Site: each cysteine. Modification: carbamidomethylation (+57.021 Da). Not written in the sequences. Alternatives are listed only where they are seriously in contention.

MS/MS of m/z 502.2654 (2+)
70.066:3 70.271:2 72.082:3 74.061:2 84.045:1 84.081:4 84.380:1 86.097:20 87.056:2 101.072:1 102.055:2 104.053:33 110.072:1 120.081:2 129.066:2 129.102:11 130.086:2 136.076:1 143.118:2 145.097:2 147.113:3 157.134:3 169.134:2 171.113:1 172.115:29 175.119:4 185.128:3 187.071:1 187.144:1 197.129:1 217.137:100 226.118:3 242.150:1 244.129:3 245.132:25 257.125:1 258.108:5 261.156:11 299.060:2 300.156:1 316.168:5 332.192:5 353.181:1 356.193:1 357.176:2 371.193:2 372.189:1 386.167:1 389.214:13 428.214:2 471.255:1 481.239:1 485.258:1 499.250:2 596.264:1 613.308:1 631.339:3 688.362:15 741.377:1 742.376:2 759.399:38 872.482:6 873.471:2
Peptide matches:
1. MLAGELGANK - 0.99
Error: -0.6 ppm | Bond coverage: 8 of 9 | Neutral mass: 1002.516 Da | Stretches of unproven order: E5-L6
Fragment matches:
y1+ 147.113
y2+ 261.156
y3+ 332.192
y4+ 389.214
y6+ 631.339
y7+ 688.362
y8+ 759.399
y9+ 872.482
b2+ 245.132
b3+ 316.168
y1-H2O+ 129.102
y1-NH3+ 130.086
y2-NH3+ 244.129
y4-NH3+ 372.189
y8-NH3+ 742.376
a2+ 217.137
internal-AG-CO 101.072
internal-AG 129.066
internal-LG-CO 143.118
internal-LA-CO 157.134
internal-LG 171.113
internal-LA 185.128
internal-GE 187.071
internal-LAG 242.150
internal-AGE 258.108
internal-GEL 300.156
internal-LGAN 356.193
internal-GELG 357.176
internal-LAGE 371.193
immonium E-H2O 84.045
immonium K-NH3 84.081
immonium L/I 86.097
immonium N 87.056
immonium E 102.055
immonium M 104.053

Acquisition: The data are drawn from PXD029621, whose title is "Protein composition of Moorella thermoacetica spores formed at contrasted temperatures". The sample originates from Moorella thermoacetica ATCC 39073. Sample conditions: strain: ATCC 39073; material: spores; treatment: sporulation at 55 °C; medium: meat liver agar; extract: total spore protein extract. The protease used was trypsin. The spectra come from Exactive Plus, and fragmentation was by HCD.